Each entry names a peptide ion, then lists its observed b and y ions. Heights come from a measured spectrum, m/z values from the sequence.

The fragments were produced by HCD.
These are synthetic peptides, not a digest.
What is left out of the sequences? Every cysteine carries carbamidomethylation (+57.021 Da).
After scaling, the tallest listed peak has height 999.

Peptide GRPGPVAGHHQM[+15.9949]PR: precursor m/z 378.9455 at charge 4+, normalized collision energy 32
175.119 46 y1+
184.606 16 b4++
214.130 50 b2+
233.132 676 b5++
272.172 99 y2+
282.666 176 b6++
311.183 84 b3+
318.185 43 b7++
342.666 166 y5++
368.204 999 b4+
382.526 21 y10+++
411.195 123 y6++
415.225 6 b9++
419.207 7 y3+
439.706 132 y7++
465.257 23 b5+
475.225 738 y8++
483.754 4 b10++
524.759 201 y9++
547.266 97 y4+
564.325 59 b6+
684.325 250 y5+
692.384 13 b8+
878.405 7 y7+
949.442 13 y8+

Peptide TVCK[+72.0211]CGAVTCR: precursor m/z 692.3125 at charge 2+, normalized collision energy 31
175.119 999 y1+
201.123 288 b2+
335.150 49 y2+
425.183 23 b7++
663.324 133 y6+
721.301 250 b5+

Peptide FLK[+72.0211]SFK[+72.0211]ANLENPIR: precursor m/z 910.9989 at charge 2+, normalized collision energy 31
175.119 432 y1+
261.160 142 b2+
288.203 86 y2+
385.256 390 y3+
461.276 719 b3+
499.299 391 y4+
548.308 116 b4+
628.341 243 y5+
637.349 8 y10++
741.425 179 y6+
780.923 33 y12++
837.465 17 y13++
855.468 393 y7+
926.505 921 y8+
966.529 28 b7+
1080.572 6 b8+
1126.621 524 y9+
1193.656 4 b9+
1273.690 376 y10+
1360.722 999 y11+
1436.742 4 b11+
1560.838 196 y12+

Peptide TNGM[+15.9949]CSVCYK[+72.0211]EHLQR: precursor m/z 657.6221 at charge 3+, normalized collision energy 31
175.119 999 y1+
216.098 75 b2+
273.119 25 b3+
303.178 34 y2+
416.262 28 y3+
420.155 102 b4+
441.743 24 y6++
523.275 19 y7++
553.320 19 y4+
645.252 59 b10++
682.363 16 y5+
776.356 14 y11++
778.302 10 b12++
882.479 32 y6+
926.316 4 b8+
935.406 45 y14++
1045.542 16 y7+
1304.642 7 y9+

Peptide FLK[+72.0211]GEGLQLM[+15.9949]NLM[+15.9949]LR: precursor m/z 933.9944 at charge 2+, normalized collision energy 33
175.119 501 y1+
261.160 371 b2+
288.203 353 y2+
435.238 366 y3+
461.276 999 b3+
518.297 121 b4+
548.323 141 y4+
662.365 350 y5+
704.361 100 b6+
809.401 358 y6+
817.445 66 b7+
922.485 265 y7+
945.504 82 b8+
1050.543 579 y8+
1058.588 52 b9+
1163.628 147 y9+
1220.649 397 y10+
1319.666 98 b11+
1349.692 162 y11+
1406.713 504 y12+
1606.829 77 y13+

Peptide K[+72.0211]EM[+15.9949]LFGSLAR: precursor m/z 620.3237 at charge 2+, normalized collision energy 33
175.119 251 y1+
246.156 102 y2+
252.150 11 y5++
330.166 624 b2+
359.240 72 y3+
446.272 103 y4+
455.744 16 y8++
477.201 515 b3+
503.294 861 y5+
590.285 76 b4+
650.362 999 y6+
763.446 722 y7+
794.375 18 b6+
910.482 454 y8+
1039.524 274 y9+

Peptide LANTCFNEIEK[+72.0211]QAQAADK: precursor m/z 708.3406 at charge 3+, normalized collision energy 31
147.113 515 y1+
185.128 185 b2+
262.140 391 y2+
299.171 123 b3+
333.177 229 y3+
400.219 83 b4+
404.214 483 y4+
466.246 145 y8++
530.767 13 y9++
532.273 288 y5+
560.250 692 b5+
587.309 128 y10++
603.310 659 y6+
707.318 77 b6+
708.852 999 y12++
731.368 516 y7+
782.386 13 y13++
931.484 427 y8+
988.955 14 b17++
1060.527 462 y9+
1063.488 129 b9+
1173.611 90 y10+
1302.654 9 y11+

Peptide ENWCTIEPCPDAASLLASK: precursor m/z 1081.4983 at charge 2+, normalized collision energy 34
147.113 47 y1+
234.145 95 y2+
244.093 330 b2+
305.182 137 y3+
418.266 119 y4+
430.172 69 b3+
531.350 109 y5+
618.382 171 y6+
689.419 78 y7+
691.250 57 b5+
760.456 67 y8+
972.536 352 y10+
1132.567 78 y11+
1229.620 999 y12+
1358.662 231 y13+
1471.746 90 y14+
1732.824 82 y16+

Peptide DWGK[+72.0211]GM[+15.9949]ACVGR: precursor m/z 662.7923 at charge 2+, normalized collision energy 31
175.119 862 y1+
232.140 701 y2+
281.642 24 y5++
302.114 999 b2+
331.209 286 y3+
359.135 243 b3+
383.670 116 y7++
483.728 195 y8++
512.239 120 y9++
559.251 183 b4+
562.277 8 y5+
616.273 21 b5+
763.308 36 b6+
766.333 313 y7+
834.345 61 b7+
1023.471 285 y9+
1150.466 30 b10+

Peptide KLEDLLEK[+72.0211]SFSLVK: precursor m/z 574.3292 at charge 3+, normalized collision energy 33
147.113 395 y1+
242.186 65 b2+
246.181 292 y2+
359.265 118 y3+
371.229 179 b3+
440.761 110 y7++
446.297 353 y4+
486.256 218 b4+
593.366 306 y5+
599.340 840 b5+
680.398 999 y6+
712.424 453 b6+
841.467 298 b7+
880.514 516 y7+
1009.556 403 y8+
1041.583 47 b8+

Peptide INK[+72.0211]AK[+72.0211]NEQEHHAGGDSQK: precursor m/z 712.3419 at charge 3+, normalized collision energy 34
147.113 153 y1+
228.134 517 b2+
362.203 639 y3+
428.250 904 b3+
591.273 237 y6+
662.310 564 y7+
718.811 711 y13++
799.369 568 y8+
818.869 709 y14++
854.388 999 y15++
936.428 267 y9+
954.446 424 y16++
1011.467 186 y17++
1065.471 199 y10+